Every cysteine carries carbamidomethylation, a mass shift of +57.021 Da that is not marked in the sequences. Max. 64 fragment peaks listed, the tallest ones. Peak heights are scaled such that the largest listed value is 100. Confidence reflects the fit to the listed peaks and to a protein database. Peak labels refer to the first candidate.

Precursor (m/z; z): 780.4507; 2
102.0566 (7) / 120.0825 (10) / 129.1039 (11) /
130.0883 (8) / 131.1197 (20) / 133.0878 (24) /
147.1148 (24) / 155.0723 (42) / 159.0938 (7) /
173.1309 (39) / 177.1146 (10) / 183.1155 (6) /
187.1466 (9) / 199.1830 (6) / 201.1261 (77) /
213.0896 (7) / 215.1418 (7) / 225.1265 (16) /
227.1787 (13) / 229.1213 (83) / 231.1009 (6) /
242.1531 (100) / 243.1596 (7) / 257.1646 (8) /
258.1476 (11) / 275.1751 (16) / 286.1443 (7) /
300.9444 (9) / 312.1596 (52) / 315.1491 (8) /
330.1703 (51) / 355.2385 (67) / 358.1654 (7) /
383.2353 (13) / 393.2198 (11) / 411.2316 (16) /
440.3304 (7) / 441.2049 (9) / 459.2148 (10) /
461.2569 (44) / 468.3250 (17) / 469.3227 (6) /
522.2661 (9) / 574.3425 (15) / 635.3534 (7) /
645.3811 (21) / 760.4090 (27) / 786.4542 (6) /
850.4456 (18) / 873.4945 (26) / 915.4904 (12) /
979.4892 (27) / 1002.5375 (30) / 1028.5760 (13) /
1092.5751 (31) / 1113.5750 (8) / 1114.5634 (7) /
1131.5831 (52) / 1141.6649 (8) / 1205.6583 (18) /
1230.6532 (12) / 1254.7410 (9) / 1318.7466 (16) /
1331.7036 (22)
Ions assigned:
102.0566 → imm(E)
129.1039 → y1-H2O
130.0883 → y1-NH3
147.1148 → y1
225.1265 → b2-NH3
242.1531 → b2
355.2385 → b3
393.2198 → y3
440.3304 → a4
468.3250 → b4
522.2661 → y4
635.3534 → y5
850.4456 → y7
915.4904 → y8-CH4SO
979.4892 → y8
1028.5760 → y9-CH4SO
1092.5751 → y9
1141.6649 → y10-CH4SO
1205.6583 → y10
1254.7410 → y11-CH4SO
1318.7466 → y11
First choice: LQLLIESQLEM[+15.9949]VK
Probability: 0.99
Also possible: none in contention
Calculated mass: 1558.8640 Da | Error: +14.6 ppm | Backbone bonds with an ion: 9 of 12 | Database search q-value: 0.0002 | Source protein: DivIVA domain-containing protein (RAK27_15950, A0AAW9JTH2) | Position in protein: 132-144 | Order not fixed by the main ion series: L1-Q2, S7-Q8, M11-V12
Looks chimeric with: VETVEELDALWQK, charge 2, m/z 780.42; its peaks: b2 229.1213, y2 275.1751, b3 330.1703, y3 461.2569, y4 574.3425, y5 645.3811, y6 760.4090, y7 873.4945, y8 1002.5375, y9 1131.5831, y10 1230.6532, y11 1331.7036

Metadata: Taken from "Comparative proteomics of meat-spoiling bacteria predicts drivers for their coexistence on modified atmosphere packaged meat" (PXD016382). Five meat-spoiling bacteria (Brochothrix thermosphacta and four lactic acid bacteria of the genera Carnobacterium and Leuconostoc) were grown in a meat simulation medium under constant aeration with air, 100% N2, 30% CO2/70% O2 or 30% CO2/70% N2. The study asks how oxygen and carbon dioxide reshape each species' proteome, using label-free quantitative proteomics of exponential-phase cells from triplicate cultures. The digest was prepared with trypsin. Acquisition details: instrument Q Exactive HF-X, fragmentation HCD.